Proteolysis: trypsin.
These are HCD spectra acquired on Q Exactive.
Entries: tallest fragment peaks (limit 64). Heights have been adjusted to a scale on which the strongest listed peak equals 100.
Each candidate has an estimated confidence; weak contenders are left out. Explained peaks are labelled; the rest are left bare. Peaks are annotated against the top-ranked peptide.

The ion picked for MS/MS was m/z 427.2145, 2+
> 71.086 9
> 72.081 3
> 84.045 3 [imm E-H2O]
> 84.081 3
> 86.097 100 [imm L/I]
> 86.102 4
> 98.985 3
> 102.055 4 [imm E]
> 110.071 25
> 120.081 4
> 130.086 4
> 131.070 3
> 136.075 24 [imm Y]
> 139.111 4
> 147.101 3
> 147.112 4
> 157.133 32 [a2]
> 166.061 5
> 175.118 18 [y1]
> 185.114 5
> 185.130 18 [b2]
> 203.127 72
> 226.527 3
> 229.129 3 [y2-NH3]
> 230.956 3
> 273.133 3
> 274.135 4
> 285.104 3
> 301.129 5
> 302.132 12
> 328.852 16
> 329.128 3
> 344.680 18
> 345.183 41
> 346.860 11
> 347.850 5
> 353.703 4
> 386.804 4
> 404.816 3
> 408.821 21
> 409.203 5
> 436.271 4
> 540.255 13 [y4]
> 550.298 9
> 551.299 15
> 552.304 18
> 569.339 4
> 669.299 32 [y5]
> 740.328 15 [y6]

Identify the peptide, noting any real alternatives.
LAEMYAR (prob. 0.95)